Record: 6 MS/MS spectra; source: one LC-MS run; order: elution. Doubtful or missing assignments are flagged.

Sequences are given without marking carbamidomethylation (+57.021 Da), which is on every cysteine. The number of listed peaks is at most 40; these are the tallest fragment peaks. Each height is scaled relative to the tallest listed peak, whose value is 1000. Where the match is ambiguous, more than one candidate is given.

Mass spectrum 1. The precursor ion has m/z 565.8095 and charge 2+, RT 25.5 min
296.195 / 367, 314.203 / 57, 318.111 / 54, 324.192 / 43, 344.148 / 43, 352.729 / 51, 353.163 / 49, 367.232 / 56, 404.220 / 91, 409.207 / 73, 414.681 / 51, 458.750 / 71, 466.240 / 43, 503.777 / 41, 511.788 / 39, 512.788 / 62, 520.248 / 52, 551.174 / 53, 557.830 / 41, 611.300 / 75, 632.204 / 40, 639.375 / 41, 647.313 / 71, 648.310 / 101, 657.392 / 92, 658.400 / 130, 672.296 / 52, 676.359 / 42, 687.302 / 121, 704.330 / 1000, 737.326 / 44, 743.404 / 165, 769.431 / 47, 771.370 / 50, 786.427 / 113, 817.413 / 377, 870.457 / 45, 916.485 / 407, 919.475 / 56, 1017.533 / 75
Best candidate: LTVLGQDASAR
Certainty: 99%
Other contenders: none
Peak identities: 404.220 = y4, 647.313 = y6, 704.330 = y7, 817.413 = y8, 409.207 = y8++, 916.485 = y9, 458.750 = y9++, 1017.533 = y10, 314.203 = b3, 687.302 = y7-NH3, 296.195 = b3-H2O

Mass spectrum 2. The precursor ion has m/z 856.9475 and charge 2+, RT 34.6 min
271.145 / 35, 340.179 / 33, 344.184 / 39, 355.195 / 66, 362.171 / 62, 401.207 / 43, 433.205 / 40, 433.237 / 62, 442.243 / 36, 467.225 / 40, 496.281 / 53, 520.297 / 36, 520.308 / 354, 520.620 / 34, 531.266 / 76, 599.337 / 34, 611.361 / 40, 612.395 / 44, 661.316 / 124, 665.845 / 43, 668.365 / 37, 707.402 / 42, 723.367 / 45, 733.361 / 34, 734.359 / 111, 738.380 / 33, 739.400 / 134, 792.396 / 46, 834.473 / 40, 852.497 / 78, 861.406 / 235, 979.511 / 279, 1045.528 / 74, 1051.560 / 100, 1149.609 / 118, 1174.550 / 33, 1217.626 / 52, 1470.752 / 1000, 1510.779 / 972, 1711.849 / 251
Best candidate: LEPGVTAALPAEYPER
Certainty: 80%
Other contenders: none
Peak identities: 401.207 = y3, 861.406 = y7, 1045.528 = y9, 1217.626 = y11, 1470.752 = y14, 496.281 = b5, 668.365 = b7, 739.400 = b8, 852.497 = b9, 1149.609 = b12, 834.473 = b9-H2O, 355.195 = internal-PGVT

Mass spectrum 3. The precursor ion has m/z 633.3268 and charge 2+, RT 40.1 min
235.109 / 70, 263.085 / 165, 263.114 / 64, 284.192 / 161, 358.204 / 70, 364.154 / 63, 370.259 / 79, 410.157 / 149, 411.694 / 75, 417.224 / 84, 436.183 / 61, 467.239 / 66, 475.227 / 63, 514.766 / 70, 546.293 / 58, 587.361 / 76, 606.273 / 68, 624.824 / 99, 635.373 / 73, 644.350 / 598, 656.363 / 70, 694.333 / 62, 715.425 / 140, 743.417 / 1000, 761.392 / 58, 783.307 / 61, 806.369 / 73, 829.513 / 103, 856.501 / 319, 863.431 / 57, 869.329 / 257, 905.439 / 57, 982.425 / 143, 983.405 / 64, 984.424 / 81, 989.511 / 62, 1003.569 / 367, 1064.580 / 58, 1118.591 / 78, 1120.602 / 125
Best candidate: RPYQVVLFDE
Certainty: 99%
Other contenders: none
Peak identities: 263.085 = y2, 410.157 = y3, 417.224 = b3, 644.350 = b5, 743.417 = b6, 856.501 = b7, 1003.569 = b8, 1118.591 = b9, 715.425 = a6

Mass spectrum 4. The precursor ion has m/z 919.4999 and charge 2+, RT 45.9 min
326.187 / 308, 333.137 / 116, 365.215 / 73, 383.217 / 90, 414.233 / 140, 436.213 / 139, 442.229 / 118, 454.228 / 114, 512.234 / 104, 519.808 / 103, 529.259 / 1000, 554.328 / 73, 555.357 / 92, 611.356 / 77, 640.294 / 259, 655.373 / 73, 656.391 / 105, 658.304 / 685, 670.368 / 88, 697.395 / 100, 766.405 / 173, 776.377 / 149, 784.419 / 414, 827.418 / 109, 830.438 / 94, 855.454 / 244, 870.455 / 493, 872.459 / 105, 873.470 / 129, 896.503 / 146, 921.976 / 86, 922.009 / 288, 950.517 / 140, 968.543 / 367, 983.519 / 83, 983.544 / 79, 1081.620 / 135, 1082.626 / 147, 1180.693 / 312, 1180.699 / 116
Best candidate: AAIASPTTAAIIVEPVQGE
Certainty: 90%
Other contenders: none
Peak identities: 333.137 = y3, 529.259 = y5, 658.304 = y6, 870.455 = y8, 983.544 = y9, 414.233 = b5, 784.419 = b9, 855.454 = b10, 968.543 = b11, 1081.620 = b12, 1180.693 = b13, 512.234 = y5-NH3, 640.294 = y6-H2O, 766.405 = b9-H2O, 950.517 = b11-H2O, 442.229 = internal-PTTAA, 454.228 = internal-EPVQ, 1082.626 = b12 13C

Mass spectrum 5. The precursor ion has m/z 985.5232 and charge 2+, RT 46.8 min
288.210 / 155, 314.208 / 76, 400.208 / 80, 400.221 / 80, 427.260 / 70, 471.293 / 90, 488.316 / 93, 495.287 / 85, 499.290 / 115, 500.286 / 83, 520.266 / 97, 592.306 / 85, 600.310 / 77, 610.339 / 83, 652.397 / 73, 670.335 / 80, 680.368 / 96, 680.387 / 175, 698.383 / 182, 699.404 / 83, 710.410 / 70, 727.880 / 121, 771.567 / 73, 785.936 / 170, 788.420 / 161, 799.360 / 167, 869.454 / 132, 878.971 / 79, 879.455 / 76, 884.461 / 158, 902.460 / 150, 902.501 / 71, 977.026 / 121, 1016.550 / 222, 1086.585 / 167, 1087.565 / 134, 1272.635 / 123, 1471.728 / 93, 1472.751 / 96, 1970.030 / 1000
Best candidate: TLGQVGAAWALNDNATVLR
Certainty: 90%
Other contenders: none
Peak identities: 488.316 = y4, 788.420 = y7, 902.460 = y8, 1086.585 = y10, 785.936 = y15++, 400.221 = b4, 499.290 = b5, 698.383 = b8, 884.461 = b9, 471.293 = y4-NH3, 727.880 = y14-NH3++, 869.454 = y17-H2O++, 680.368 = b8-H2O, 977.026 = precursor-NH3++, 314.208 = internal-TVL

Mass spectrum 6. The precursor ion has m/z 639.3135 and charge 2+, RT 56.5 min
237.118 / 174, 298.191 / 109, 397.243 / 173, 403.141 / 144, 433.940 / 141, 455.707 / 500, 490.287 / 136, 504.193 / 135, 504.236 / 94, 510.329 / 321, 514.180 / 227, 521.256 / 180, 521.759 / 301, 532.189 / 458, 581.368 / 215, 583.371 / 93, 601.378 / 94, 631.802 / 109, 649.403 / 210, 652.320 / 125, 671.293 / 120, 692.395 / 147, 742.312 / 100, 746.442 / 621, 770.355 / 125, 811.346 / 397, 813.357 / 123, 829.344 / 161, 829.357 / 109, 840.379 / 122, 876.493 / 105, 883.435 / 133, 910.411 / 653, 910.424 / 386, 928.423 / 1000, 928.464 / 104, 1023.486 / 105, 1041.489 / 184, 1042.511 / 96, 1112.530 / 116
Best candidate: ASDEEPLSVLAF
Certainty: 99%
Other contenders: none
Peak identities: 649.403 = y6, 746.442 = y7, 403.141 = b4, 532.189 = b5, 742.312 = b7, 829.357 = b8, 928.423 = b9, 1041.489 = b10, 1112.530 = b11, 514.180 = b5-H2O, 811.346 = b8-H2O, 910.411 = b9-H2O, 1023.486 = b10-H2O, 504.193 = a5, 397.243 = internal-PLSV, 510.329 = internal-PLSVL, 581.368 = internal-PLSVLA

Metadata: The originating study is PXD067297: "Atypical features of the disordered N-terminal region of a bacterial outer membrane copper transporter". The analysed material came from Caulobacter vibrioides NA1000. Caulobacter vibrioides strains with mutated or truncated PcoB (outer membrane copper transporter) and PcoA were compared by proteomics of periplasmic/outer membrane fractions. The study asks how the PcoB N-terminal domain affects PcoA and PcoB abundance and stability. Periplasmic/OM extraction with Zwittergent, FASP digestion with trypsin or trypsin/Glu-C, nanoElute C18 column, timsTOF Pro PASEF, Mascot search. Sample details: strain: NA1000; medium: PYE. Protease: trypsin. Acquired on timsTOF Pro.